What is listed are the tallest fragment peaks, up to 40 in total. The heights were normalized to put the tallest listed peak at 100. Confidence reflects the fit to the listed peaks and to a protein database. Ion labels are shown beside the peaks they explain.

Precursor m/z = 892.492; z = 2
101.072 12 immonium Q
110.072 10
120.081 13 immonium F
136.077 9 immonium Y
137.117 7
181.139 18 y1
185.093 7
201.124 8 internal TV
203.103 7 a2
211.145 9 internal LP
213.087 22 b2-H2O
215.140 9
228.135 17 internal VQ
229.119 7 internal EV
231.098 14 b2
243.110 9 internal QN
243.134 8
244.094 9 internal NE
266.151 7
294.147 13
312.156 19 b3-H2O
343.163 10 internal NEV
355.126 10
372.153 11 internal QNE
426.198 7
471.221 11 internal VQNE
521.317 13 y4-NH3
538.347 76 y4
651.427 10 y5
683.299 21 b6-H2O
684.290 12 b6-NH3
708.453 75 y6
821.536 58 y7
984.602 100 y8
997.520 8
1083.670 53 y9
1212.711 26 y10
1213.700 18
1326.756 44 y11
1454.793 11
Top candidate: ETVQNEVYLGLPIFR(+6.02)
ID confidence: firm
Mods: a heavy SILAC label on R15 | Molecular formula: C76[13C]6H128N20O24 | Explained intensity: 86% | Precursor neutral mass: 1782.969 Da | Stretches of unproven order: E1-T2, V3-Q4, P12-F14

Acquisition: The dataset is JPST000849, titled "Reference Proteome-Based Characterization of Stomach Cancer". This sample is of Homo sapiens origin. Conditions of this sample: strain: SNU-16; material: cells; health: stomach cancer; fraction: fraction 6. Digestion: trypsin. Note that the data were acquired on Q Exactive with HCD fragmentation.